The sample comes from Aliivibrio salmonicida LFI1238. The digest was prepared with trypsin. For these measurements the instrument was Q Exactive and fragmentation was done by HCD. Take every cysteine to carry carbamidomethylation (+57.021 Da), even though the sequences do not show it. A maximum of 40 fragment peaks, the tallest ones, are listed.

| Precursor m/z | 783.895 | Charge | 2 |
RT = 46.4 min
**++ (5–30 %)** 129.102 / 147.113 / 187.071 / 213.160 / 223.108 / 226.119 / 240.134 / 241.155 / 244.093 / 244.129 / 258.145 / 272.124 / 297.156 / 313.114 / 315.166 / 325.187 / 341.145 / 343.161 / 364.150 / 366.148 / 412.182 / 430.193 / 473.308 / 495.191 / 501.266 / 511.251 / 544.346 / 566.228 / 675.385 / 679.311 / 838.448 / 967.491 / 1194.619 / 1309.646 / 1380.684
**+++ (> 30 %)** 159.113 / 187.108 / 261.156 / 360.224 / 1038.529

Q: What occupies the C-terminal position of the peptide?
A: The residue is lysine (K).

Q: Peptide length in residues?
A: It has 15 residues.

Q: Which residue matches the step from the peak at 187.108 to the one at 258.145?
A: Observed 71.037, residue mass 71.037, matched to alanine (A).

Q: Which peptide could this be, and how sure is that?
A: SVADGVAEYMAIVNK (confidence 99%)

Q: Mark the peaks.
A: 147.113 [y1], 261.156 [y2], 360.224 [y3], 473.308 [y4], 544.346 [y5], 675.385 [y6], 838.448 [y7], 967.491 [y8], 1038.529 [y9], 1194.619 [y11], 1309.646 [y12], 1380.684 [y13], 187.108 [b2], 258.145 [b3], 430.193 [b5], 129.102 [y1-H2O], 244.129 [y2-NH3], 240.134 [b3-H2O], 412.182 [b5-H2O], 511.251 [b6-H2O], 159.113 [a2], 187.071 [int AD], 213.160 [int IV], 244.093 [int ADG], 272.124 [int DGV], 343.161 [int VADG], 364.150 [int AEY], 366.148 [int YMA], 495.191 [int AEYM]

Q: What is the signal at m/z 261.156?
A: m/z 261.156 is labelled y2, which refers to the last 2 residues (NK), charge 1+.

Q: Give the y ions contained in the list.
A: y1, y2, y3, y4, y5, y6, y7, y8, y9, y11, y12 and y13.

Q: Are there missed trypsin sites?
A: No missed sites.